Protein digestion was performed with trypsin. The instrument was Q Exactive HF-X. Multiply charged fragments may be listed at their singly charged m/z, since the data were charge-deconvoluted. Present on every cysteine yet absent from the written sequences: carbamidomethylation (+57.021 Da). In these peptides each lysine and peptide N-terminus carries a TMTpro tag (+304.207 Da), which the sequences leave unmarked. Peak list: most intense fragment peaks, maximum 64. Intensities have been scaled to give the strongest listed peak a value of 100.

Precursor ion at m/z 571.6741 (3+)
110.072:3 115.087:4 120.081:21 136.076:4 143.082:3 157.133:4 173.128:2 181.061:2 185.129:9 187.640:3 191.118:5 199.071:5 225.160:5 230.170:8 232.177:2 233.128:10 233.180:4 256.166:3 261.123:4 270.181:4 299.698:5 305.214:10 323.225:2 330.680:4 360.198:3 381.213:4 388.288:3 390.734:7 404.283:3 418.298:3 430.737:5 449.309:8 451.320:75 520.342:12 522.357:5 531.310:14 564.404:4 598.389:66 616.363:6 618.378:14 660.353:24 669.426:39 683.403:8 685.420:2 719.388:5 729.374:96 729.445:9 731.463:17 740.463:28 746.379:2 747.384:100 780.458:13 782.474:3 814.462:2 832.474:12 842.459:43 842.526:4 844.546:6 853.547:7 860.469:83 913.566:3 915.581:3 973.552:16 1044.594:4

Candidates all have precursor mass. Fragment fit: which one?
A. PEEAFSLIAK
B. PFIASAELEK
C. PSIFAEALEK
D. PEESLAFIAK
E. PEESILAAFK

E = PEESILAAFK.

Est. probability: 99%
Matched peaks:
- AA-CO internal, 115.09
- imm F, 120.08
- AA internal, 143.08
- LA-CO internal, 157.13
- LA internal, 185.13
- LAA internal, 256.17
- y2^2, 299.70
- intact tag, 305.21
- y1, 451.32
- b2, 531.31
- y2, 598.39
- b3, 660.35
- y3, 669.43
- a4, 719.39
- b4-H2O, 729.37
- y4, 740.46
- b4, 747.38
- a5, 832.47
- b5-H2O, 842.46
- y5, 853.55
- b5, 860.47
- b6, 973.55
- b7, 1044.59